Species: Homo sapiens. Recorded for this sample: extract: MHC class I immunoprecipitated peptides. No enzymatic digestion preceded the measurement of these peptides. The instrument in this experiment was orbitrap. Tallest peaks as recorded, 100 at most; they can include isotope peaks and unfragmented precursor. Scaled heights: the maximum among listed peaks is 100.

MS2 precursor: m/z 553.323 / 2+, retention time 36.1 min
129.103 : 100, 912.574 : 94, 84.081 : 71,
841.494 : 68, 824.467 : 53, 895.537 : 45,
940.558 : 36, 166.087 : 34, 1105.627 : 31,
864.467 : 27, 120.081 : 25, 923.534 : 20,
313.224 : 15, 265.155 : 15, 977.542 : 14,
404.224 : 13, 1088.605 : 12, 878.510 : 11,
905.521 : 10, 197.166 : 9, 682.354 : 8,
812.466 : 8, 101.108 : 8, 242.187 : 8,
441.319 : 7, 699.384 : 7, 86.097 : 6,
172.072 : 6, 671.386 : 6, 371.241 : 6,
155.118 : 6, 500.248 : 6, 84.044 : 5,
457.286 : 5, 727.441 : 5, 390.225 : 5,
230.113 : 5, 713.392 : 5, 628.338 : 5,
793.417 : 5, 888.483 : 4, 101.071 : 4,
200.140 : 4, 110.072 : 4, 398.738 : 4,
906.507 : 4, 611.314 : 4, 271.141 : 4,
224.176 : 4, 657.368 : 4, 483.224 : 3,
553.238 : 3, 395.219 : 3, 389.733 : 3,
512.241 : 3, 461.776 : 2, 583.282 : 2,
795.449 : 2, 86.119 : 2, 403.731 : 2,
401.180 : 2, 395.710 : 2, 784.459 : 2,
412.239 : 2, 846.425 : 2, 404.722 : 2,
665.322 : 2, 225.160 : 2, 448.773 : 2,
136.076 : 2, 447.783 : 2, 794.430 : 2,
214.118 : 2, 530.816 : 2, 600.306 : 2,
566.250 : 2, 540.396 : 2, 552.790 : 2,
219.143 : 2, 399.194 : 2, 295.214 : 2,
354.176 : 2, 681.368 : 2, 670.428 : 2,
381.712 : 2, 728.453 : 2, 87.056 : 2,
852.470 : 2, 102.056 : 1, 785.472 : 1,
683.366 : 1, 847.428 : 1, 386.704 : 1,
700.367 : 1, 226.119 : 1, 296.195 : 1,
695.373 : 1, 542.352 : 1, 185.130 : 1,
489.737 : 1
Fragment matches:
| m/z | ion |
|---|---|
| 84.081 | imm. K-NH3 |
| 841.494 | b8 |
| 824.467 | b8-NH3 |
| 940.558 | b9 |
| 166.087 | y1 |
| 864.467 | y8 |
| 120.081 | imm. F |
| 923.534 | b9-NH3 |
| 313.224 | b3 |
| 265.155 | y2 |
| 977.542 | y9 |
| 101.108 | a1 |
| 242.187 | b2 |
| 441.319 | b4 |
| 86.097 | imm. L/I |
| 84.044 | imm. Q-NH3 |
| 727.441 | b7 |
| 793.417 | y7 |
| 101.071 | imm. Q |
| 271.141 | int GNV |
| 224.176 | b2-H2O |
| 461.776 | b9-H2O 2+ |
| 401.180 | int TQGN |
| 412.239 | b8-H2O 2+ |
| 665.322 | y6 |
| 225.160 | b2-NH3 |
| 295.214 | b3-H2O |
| 670.428 | b6 |
| 87.056 | imm. N |
| 296.195 | b3-NH3 |
Hits:
1) KLAKTQGNVF [0.99]
Intensity explained: 47% | Cleavages seen: 8 of 9 | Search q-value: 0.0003 | Taxon: Homo sapiens | Neutral mass: 1104.631 Da | Stretches of unproven order: T5-Q6